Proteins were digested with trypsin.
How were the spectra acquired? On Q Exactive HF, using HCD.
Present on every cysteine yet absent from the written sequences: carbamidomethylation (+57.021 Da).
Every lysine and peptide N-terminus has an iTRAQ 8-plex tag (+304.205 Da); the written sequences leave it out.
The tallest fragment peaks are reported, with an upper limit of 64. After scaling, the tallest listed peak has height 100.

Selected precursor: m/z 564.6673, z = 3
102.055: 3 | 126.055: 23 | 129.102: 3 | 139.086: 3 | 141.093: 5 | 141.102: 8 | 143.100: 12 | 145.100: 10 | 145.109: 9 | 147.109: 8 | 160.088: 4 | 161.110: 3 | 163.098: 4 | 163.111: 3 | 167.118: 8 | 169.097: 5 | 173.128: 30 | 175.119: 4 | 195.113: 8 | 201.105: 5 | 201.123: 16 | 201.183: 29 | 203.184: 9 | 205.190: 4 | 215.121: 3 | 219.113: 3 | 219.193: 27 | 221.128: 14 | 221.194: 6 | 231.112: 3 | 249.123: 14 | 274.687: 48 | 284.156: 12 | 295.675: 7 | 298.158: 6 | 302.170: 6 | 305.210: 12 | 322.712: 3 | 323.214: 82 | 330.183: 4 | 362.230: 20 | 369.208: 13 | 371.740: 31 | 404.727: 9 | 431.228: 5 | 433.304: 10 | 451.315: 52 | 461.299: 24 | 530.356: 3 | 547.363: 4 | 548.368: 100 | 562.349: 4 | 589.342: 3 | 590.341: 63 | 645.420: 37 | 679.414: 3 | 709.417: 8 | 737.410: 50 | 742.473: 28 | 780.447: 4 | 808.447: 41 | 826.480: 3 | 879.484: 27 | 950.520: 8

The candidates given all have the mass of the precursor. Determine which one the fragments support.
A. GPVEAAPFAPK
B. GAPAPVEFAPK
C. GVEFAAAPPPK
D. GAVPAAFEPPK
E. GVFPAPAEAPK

The answer is GVEFAAAPPPK, option C. The number of matched b and y ions is 4 for A, 4 for B, 14 for C, 6 for D and 5 for E.

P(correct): 99%
Annotated peaks: 102.055 Imm-E, 141.102 int(AP-CO), 167.118 int(PP-CO), 169.097 int(AP), 195.113 int(PP), 219.113 int(FA), 274.687 y(2)^2+, 305.210 intact tag, 323.214 y(3)^2+, 362.230 b(1), 371.740 y(4)^2+, 433.304 a(2), 451.315 y(1), 461.299 b(2), 530.356 y(2)-H2O, 548.368 y(2), 562.349 a(3), 590.341 b(3), 645.420 y(3), 709.417 a(4), 737.410 b(4), 742.473 y(4), 780.447 a(5), 808.447 b(5), 879.484 b(6), 950.520 b(7)